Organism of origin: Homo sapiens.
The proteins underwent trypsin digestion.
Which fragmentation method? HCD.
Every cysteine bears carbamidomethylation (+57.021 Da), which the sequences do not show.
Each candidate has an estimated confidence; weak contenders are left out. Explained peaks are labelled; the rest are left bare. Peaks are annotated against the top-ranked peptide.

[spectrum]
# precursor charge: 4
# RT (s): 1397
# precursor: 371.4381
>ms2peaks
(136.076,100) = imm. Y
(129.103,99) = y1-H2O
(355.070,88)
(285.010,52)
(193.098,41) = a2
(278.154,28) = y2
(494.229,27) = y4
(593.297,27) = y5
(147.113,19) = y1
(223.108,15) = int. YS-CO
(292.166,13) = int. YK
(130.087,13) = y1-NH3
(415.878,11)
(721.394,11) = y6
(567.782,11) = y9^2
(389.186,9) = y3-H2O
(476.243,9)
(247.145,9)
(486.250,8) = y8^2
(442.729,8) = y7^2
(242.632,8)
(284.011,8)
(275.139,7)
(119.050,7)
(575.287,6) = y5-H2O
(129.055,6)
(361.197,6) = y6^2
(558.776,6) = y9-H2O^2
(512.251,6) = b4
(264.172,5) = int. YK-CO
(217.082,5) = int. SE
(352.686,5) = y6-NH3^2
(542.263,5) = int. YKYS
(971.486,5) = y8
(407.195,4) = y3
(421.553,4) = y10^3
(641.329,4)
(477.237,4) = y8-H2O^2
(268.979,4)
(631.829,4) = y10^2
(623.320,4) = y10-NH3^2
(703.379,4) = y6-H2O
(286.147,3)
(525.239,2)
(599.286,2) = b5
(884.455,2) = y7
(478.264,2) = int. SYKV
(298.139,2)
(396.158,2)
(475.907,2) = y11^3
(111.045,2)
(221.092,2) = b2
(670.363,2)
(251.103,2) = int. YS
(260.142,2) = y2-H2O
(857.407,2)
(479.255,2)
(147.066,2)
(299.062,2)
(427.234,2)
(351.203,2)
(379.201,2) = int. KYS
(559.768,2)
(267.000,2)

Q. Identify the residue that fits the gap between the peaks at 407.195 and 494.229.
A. The observed gap, 87.034, agrees with the residue mass of serine (S), 87.032.

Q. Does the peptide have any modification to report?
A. No modification to report.

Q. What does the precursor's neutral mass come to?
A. 1481.723 Da, where the mass equals 4 times (m/z − 1.00728).

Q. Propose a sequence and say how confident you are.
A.
- GYKYSYKVSEMK, 0.99

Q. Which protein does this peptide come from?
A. Ficolin-1 (FCN1, O00602), residues 311 to 322.